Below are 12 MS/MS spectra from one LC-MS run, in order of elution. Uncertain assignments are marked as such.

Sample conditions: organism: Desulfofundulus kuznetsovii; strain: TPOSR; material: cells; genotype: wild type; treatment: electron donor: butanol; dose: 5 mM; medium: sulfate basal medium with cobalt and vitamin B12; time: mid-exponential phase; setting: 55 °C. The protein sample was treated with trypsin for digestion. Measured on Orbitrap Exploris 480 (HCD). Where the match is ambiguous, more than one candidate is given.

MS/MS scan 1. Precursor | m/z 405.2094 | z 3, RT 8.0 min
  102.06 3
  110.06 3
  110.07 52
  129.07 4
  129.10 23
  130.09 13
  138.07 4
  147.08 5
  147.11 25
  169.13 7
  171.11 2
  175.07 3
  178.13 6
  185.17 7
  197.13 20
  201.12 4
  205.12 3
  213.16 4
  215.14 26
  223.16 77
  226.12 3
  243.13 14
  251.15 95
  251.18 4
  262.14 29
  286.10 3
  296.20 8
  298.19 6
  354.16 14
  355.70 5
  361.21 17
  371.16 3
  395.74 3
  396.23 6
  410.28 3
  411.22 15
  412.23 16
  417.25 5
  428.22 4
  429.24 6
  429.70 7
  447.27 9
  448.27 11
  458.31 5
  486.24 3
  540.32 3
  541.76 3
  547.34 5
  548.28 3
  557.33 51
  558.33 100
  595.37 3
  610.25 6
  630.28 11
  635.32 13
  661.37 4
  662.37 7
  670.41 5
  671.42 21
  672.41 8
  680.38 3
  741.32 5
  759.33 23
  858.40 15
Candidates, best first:
1. IEIVESDHGSK | 0.99
Explained intensity: 27%; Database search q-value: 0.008; Neutral mass: 1212.606 Da; Order not shown by the fragments: I1-E2, S6-D7, H8-S10
Annotated peaks:
- 110.07: immonium H
- 215.14: a(2)
- 147.11: y(1)
- 759.33: y(7)
- 129.10: y(1)-H2O
- 858.40: y(8)
- 243.13: b(2)
- 130.09: y(1)-NH3
- 630.28: y(6)
- 429.70: y(8)^2
- 429.24: IVES internal
- 741.32: y(7)-H2O
- 428.22: y(4)
- 371.16: y(7)-H2O^2
- 541.76: y(10)-H2O^2
- 102.06: immonium E
- 486.24: y(9)^2

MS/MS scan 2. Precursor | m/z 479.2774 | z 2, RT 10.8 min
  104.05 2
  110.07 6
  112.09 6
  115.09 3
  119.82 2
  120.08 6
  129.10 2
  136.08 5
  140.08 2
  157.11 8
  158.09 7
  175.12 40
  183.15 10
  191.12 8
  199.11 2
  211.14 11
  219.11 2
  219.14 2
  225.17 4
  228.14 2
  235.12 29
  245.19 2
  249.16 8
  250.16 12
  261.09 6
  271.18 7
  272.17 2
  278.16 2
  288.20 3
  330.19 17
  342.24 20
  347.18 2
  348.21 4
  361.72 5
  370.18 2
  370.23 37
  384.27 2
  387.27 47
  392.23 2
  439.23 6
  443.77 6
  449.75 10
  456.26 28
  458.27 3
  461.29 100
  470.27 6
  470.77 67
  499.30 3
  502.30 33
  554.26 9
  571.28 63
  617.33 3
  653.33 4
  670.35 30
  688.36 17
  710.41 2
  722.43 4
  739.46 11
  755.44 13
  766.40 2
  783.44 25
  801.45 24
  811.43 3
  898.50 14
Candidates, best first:
1. RLADDVIR | 0.50
2. RIADDVLR | 0.50
Neutral mass: 956.540 Da
Annotated peaks under the best match:
- 470.77: precursor-NH3^2
- 571.28: b(5)
- 387.27: y(3)
- 175.12: y(1)
- 502.30: y(4)
- 670.35: b(6)
- 456.26: b(4)
- 783.44: b(7)
- 801.45: y(7)
- 688.36: y(6)
- 755.44: a(7)
- 554.26: b(5)-NH3
- 157.11: y(1)-H2O
- 271.18: y(2)-NH3
- 158.09: y(1)-NH3
- 439.23: b(4)-NH3
- 112.09: immonium R-NH3
- 470.27: precursor-H2O^2
- 653.33: b(6)-NH3
- 617.33: y(5)
- 288.20: y(2)

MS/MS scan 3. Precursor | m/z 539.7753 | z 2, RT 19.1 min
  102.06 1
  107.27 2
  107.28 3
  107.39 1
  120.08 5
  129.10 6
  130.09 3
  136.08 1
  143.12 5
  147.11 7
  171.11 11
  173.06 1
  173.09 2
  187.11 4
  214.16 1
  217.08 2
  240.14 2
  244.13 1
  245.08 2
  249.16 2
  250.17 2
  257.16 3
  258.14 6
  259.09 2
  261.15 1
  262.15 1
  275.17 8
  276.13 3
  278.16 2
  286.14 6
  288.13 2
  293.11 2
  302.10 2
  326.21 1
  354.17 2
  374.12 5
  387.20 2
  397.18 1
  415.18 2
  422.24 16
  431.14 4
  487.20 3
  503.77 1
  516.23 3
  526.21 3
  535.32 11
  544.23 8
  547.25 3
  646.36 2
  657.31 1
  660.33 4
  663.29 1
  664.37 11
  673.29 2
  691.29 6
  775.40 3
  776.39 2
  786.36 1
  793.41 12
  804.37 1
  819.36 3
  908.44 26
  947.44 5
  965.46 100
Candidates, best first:
1. IGDEELFQK | 0.99
Explained intensity: 84%; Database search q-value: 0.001; Neutral mass: 1077.536 Da; Order not shown by the fragments: none
Annotated peaks:
- 965.46: y(8)
- 908.44: y(7)
- 422.24: y(3)
- 793.41: y(6)
- 535.32: y(4)
- 664.37: y(5)
- 171.11: b(2)
- 275.17: y(2)
- 544.23: b(5)
- 147.11: y(1)
- 286.14: b(3)
- 258.14: a(3)
- 129.10: y(1)-H2O
- 120.08: immonium F
- 143.12: a(2)
- 374.12: DEE internal
- 947.44: y(8)-H2O
- 431.14: GDEE internal
- 257.16: y(2)-H2O
- 775.40: y(6)-H2O
- 276.13: FQ internal
- 487.20: DEEL internal
- 130.09: y(1)-NH3
- 516.23: a(5)
- 526.21: b(5)-H2O
- 302.10: GDE internal
- 259.09: EE internal
- 415.18: b(4)
- 217.08: DE-CO internal
- 646.36: y(5)-H2O
- 245.08: DE internal
- 102.06: immonium E
- 173.06: GD internal
- 657.31: b(6)
- 397.18: b(4)-H2O
- 786.36: b(7)-H2O

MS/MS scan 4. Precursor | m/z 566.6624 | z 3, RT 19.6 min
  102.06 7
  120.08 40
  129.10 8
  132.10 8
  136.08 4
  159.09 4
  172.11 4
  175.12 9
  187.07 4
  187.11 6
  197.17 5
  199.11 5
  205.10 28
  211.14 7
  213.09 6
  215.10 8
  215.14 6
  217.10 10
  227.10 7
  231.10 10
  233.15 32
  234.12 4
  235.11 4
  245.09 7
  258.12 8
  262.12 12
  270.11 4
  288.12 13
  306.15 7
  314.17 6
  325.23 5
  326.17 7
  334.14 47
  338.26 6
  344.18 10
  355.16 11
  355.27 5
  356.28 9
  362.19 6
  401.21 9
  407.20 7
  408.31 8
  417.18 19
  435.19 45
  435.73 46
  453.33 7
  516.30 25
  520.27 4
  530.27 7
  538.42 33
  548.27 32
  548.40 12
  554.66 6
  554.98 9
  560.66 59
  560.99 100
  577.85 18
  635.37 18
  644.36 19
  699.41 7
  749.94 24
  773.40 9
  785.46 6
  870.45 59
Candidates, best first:
1. QATKDAGRIAGLEVLR | 0.90
Explained intensity: 26%; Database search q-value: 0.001; Neutral mass: 1696.965 Da; Order not shown by the fragments: A6-L15
Annotated peaks:
- 560.99: precursor-NH3^3
- 560.66: precursor-H2O^3
- 749.94: y(14)^2
- 577.85: y(11)^2
- 635.37: y(12)^2
- 175.12: y(1)
- 102.06: immonium E
- 699.41: y(13)^2
- 785.46: y(15)^2
- 172.11: a(2)

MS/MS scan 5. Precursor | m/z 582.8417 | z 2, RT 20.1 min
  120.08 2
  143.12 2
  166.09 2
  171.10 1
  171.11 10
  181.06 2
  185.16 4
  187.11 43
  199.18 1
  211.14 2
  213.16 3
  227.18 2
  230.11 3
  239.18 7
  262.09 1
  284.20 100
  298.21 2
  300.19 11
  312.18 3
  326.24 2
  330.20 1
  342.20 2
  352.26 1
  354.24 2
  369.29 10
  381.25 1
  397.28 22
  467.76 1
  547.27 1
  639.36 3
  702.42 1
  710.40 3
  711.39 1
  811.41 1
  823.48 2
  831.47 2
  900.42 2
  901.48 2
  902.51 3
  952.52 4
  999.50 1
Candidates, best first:
1. IVELALVDHR | 0.90
Explained intensity: 9%; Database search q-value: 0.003; Neutral mass: 1163.669 Da; Order not shown by the fragments: I1-V2, L6-D8, H9-R10
Annotated peaks:
- 185.16: a(2)
- 952.52: y(8)
- 213.16: b(2)
- 710.40: y(6)
- 312.18: y(2)
- 639.36: y(5)
- 342.20: b(3)
- 823.48: y(7)
- 467.76: y(8)-H2O^2

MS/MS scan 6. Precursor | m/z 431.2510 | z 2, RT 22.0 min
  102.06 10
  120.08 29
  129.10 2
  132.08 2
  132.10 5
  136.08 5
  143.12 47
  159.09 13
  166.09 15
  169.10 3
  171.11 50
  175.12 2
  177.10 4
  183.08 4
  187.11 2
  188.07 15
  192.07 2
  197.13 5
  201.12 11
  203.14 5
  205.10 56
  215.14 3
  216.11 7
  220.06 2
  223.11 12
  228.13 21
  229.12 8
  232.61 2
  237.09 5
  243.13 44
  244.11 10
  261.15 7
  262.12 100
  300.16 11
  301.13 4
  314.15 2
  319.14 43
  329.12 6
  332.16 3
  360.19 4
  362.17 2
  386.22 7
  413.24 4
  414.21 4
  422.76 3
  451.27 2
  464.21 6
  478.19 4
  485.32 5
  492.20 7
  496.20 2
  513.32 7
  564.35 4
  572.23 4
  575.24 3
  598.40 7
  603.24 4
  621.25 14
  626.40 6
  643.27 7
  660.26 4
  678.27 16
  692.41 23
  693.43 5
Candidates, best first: unidentified
Neutral mass: 860.487 Da

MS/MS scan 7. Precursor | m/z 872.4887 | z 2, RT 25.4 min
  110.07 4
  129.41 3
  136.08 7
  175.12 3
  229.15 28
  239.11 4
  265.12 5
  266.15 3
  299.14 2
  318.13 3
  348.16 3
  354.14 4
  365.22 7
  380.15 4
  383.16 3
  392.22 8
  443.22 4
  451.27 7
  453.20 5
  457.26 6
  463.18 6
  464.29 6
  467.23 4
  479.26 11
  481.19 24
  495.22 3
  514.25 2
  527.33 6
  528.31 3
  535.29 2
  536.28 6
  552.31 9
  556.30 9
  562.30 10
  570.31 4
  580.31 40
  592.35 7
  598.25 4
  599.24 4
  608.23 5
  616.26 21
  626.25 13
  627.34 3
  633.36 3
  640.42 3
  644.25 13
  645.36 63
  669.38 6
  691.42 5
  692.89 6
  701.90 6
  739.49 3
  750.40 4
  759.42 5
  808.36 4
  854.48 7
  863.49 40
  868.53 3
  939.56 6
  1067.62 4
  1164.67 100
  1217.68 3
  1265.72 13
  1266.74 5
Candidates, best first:
1. ILDHTPGAAEVLPAIAR | 0.90
Explained intensity: 48%; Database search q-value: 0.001; Neutral mass: 1742.963 Da; Order not shown by the fragments: G7-A8, P13-A16
Annotated peaks:
- 1164.67: y(12)
- 863.49: precursor-H2O^2
- 580.31: b(5)
- 1265.72: y(13)
- 479.26: b(4)
- 562.30: b(5)-H2O
- 552.31: a(5)
- 451.27: a(4)
- 527.33: y(5)
- 692.89: y(14)-H2O^2
- 939.56: y(9)
- 701.90: y(14)^2
- 759.42: y(15)^2
- 1067.62: y(11)
- 354.14: DHT internal
- 239.11: HT internal
- 110.07: immonium H
- 750.40: y(15)-H2O^2
- 467.23: LDHT internal
- 739.49: y(7)
- 640.42: y(6)
- 633.36: y(13)^2
- 175.12: y(1)
- 868.53: y(8)

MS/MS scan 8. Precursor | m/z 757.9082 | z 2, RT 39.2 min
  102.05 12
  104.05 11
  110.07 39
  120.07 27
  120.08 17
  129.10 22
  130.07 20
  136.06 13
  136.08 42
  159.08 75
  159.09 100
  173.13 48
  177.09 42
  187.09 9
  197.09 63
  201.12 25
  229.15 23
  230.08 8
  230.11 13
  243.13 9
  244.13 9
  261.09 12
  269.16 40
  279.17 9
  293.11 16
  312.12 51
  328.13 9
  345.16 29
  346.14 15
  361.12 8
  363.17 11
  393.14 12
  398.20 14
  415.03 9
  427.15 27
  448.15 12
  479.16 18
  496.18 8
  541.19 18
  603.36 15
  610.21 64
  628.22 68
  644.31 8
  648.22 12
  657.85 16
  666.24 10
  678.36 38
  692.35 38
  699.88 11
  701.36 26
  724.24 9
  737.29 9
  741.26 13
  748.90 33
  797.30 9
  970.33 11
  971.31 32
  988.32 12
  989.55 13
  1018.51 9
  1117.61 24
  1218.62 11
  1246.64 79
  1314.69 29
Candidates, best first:
1. TVGEAVRYIQEHL | 0.90
Explained intensity: 29%; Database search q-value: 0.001; Neutral mass: 1513.802 Da; Order not shown by the fragments: T1-V2, G3-I9
Annotated peaks:
- 1246.64: b(11)
- 173.13: a(2)
- 136.08: immonium Y
- 269.16: y(2)
- 110.07: immonium H
- 692.35: b(12)^2
- 748.90: precursor-H2O^2
- 1314.69: y(11)
- 201.12: b(2)
- 1117.61: b(10)
- 657.85: y(11)^2
- 398.20: y(3)
- 989.55: b(9)
- 102.05: immonium E

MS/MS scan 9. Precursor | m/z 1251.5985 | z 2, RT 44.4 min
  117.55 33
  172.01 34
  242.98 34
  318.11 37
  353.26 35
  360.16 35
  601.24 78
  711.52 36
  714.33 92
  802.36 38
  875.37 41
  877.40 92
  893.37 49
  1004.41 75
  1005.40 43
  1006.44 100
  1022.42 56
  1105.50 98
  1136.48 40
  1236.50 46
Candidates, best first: no reliable match
Neutral mass: 2501.182 Da

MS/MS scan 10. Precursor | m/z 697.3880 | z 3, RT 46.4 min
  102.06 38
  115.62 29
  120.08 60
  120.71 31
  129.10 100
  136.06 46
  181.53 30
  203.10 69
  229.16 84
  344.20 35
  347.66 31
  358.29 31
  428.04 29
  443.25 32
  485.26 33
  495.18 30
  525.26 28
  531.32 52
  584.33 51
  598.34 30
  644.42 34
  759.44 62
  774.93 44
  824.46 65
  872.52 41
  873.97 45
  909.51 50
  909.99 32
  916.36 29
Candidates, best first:
1. SGKAVVVTAEEFIDIVREK | 0.90
Explained intensity: 52%; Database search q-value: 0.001; Neutral mass: 2089.142 Da; Order not shown by the fragments: S1-K3, V7-F12, V16-K19
Annotated peaks:
- 129.10: y(1)-H2O
- 824.46: y(14)^2
- 759.44: y(6)
- 120.08: immonium F
- 531.32: y(4)
- 909.51: y(16)^2
- 873.97: y(15)^2
- 774.93: y(13)^2
- 872.52: y(7)
- 102.06: immonium E
- 344.20: b(4)
- 644.42: y(5)
- 443.25: b(5)

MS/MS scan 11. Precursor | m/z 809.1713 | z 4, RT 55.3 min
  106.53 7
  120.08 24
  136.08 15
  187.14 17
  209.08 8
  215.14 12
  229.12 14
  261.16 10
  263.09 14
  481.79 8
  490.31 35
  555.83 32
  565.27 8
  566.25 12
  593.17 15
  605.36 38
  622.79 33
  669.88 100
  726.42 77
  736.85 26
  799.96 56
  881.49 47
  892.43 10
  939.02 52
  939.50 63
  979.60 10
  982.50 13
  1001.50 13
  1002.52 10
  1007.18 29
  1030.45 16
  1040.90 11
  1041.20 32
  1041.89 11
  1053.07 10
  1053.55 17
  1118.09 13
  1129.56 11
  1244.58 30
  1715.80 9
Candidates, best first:
1. ITLGRDNTEEDIDYFLEVMPPIVERLR | 0.90
Explained intensity: 73%; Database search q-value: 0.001; Neutral mass: 3232.656 Da; Order not shown by the fragments: I1-T2, L3-E10, P20-R27
Annotated peaks:
- 669.88: y(11)^2
- 726.42: y(12)^2
- 799.96: y(13)^2
- 939.02: y(15)^2
- 881.49: y(14)^2
- 605.36: y(10)^2
- 490.31: y(8)^2
- 622.79: b(11)^2
- 555.83: y(9)^2
- 1244.58: b(11)
- 1007.18: y(25)^3
- 736.85: b(13)^2
- 120.08: immonium F
- 187.14: a(2)
- 136.08: immonium Y
- 229.12: DI internal
- 982.50: b(9)-H2O
- 215.14: b(2)
- 1129.56: b(10)
- 979.60: y(8)
- 1053.07: y(17)^2
- 261.16: FL internal
- 565.27: b(10)^2
- 481.79: y(8)-NH3^2

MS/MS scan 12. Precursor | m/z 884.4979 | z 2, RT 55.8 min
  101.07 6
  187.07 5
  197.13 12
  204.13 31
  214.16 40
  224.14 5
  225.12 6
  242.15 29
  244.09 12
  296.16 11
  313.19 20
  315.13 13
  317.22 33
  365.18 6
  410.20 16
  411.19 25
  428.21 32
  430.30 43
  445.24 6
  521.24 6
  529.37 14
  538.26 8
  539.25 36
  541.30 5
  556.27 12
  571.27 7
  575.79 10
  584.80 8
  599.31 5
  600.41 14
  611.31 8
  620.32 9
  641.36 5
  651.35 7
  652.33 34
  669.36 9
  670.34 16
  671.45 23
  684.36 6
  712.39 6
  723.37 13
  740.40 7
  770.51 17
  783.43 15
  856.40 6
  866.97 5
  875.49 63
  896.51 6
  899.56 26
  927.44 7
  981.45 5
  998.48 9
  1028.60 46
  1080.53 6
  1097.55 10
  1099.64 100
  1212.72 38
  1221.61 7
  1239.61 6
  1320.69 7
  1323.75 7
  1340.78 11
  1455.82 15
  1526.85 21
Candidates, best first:
1. QLADQLAEEVAAVIIGK | 0.99
Explained intensity: 86%; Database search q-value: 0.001; Neutral mass: 1766.981 Da; Order not shown by the fragments: Q1-L2, G16-K17
Annotated peaks:
- 1099.64: y(11)
- 875.49: precursor-H2O^2
- 1028.60: y(10)
- 430.30: y(4)
- 214.16: a(2)
- 1212.72: y(12)
- 539.25: b(5)-NH3
- 652.33: b(6)-NH3
- 317.22: y(3)
- 428.21: b(4)
- 204.13: y(2)
- 242.15: b(2)
- 899.56: y(9)
- 411.19: b(4)-NH3
- 671.45: y(7)
- 1526.85: y(15)
- 313.19: b(3)
- 770.51: y(8)
- 410.20: b(4)-H2O
- 1455.82: y(14)
- 600.41: y(6)
- 529.37: y(5)
- 723.37: b(7)-NH3
- 315.13: ADQ internal
- 556.27: b(5)
- 244.09: DQ internal
- 1340.78: y(13)
- 296.16: b(3)-NH3
- 1097.55: b(10)
- 998.48: b(9)
- 669.36: b(6)
- 538.26: b(5)-H2O
- 1323.75: y(13)-NH3
- 1320.69: b(13)-H2O
- 1221.61: b(12)-H2O
- 651.35: b(6)-H2O
- 740.40: b(7)
- 1239.61: b(12)
- 101.07: a(1)
- 1080.53: b(10)-NH3
- 225.12: b(2)-NH3
- 224.14: b(2)-H2O
- 981.45: b(9)-NH3
- 641.36: a(6)
- 187.07: AD internal